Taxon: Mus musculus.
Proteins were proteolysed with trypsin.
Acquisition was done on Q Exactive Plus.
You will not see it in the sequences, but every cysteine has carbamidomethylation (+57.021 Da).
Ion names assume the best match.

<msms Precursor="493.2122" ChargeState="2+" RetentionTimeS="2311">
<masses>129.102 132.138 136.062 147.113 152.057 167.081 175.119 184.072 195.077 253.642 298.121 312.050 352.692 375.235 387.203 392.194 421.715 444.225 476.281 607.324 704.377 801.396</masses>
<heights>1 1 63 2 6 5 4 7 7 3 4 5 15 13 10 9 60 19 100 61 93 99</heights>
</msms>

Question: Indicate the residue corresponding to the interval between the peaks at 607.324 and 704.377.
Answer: The gap comes to 97.053. The residue that fits is proline (P), residue mass 97.053.

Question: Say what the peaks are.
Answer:
175.119 → y1+
184.072 → b2-H3PO4+
352.692 → y6++
375.235 → y3+
387.203 → y7-H3PO4++
444.225 → prec-H3PO4++
476.281 → y4+
607.324 → y5+
704.377 → y6+

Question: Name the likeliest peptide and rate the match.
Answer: NS(ph)PMTISR
Confidence in the match: very high
Other possibilities: none found

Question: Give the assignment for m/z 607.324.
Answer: m/z 607.324 is due to y5+, that is, the last 5 residues (MTISR), charge 1+.

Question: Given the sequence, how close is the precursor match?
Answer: Taking 493.2123 as the calculated m/z, the error equals -0.1 ppm.

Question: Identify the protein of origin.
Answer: Telomeric repeat-binding factor 2 (Terf2, O35144), residues 398 to 405.

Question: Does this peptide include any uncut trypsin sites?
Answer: Zero.